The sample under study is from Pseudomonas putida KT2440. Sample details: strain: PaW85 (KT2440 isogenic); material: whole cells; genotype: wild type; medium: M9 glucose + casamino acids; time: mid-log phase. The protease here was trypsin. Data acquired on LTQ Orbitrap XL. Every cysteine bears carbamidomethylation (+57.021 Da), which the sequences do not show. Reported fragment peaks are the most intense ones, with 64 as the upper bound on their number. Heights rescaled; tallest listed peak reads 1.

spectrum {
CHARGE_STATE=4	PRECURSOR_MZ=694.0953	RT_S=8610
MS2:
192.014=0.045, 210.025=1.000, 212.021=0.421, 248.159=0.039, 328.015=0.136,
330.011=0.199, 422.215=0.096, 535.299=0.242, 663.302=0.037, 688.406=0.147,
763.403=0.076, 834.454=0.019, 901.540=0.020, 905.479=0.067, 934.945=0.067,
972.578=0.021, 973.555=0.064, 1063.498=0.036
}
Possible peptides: {"HGVQLIDAAYEAHEEHGEVPVMITK": 0.90}
Molecular formula: C122H189N33O39S | Precursor error: -0.7 ppm | Cleavages seen: 9 of 24 | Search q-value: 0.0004 | From protein: Peptidase (ydcP, Q88H64) | Organism: Pseudomonas putida | Measured neutral mass: 2772.352 Da | Residues whose order the peaks leave open: H1-Q4, Y10-H16, G17-V19, P20-I23, T24-K25
Ion assignments: b5 at 535.299, y6 at 688.406, b4 at 422.215, b7 at 763.403, y16++ at 934.945, b9 at 905.479, y9 at 973.555, y2 at 248.159, y19++ at 1063.498, b8 at 834.454